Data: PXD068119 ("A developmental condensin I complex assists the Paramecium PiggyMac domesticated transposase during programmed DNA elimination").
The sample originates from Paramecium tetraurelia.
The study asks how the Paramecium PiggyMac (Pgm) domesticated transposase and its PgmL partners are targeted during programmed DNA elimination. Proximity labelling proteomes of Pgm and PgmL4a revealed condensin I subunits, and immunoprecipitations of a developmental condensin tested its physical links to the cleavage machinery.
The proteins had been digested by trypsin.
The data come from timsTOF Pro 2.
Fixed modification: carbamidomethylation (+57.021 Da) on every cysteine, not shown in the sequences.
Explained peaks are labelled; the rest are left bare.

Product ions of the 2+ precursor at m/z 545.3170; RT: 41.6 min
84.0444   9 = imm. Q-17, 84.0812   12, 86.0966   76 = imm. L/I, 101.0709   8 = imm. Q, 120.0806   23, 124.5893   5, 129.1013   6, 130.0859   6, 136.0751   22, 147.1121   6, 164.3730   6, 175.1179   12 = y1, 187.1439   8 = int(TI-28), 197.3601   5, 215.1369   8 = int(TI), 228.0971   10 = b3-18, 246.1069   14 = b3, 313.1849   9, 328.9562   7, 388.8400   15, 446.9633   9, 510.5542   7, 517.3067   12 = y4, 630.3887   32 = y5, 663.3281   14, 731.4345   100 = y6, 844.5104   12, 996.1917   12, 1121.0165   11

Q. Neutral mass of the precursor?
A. Computed: 1088.619 Da. Method: (m/z − 1.00728) × 2.

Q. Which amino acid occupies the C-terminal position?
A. R = arginine.

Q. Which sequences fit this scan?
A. SGTITITQLR
Match probability: 99%

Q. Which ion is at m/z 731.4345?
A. The ion y6 accounts for m/z 731.4345: the last 6 residues (TITQLR), charge 1+.

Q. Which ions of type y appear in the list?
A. y1, y4, y5 and y6.

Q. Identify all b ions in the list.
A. b3.